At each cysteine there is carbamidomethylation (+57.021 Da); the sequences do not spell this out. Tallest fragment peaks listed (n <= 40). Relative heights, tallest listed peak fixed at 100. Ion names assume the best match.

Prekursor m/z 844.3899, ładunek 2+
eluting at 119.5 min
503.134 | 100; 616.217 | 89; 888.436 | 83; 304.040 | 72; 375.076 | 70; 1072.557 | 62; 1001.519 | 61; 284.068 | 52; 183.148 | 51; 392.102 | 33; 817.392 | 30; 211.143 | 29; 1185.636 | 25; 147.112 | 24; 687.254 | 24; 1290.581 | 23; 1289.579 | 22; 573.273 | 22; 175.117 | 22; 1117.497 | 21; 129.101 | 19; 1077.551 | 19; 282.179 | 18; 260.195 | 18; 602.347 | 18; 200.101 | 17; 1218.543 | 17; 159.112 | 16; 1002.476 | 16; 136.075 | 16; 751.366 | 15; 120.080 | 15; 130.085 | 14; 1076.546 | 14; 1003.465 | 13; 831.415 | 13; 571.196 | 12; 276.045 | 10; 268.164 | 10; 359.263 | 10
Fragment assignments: 147.112 y1+; 260.195 y2+; 359.263 y3+; 602.347 y5+; 831.415 y7+; 888.436 y8+; 1001.519 y9+; 1072.557 y10+; 1185.636 y11+; 392.102 b3+; 503.134 b4+; 616.217 b5+; 687.254 b6+; 129.101 y1-H2O+; 130.085 y1-NH3+
Putative IDs: {"CCAQ(-nh3)LALGNDNEVLK": 0.75}
Measured neutral mass: 1686.765 Da

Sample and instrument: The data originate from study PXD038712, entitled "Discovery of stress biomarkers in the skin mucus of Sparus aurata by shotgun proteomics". The specimen is from Sparus aurata. Peptides were generated by digestion with trypsin. Spectra were acquired on Q Exactive.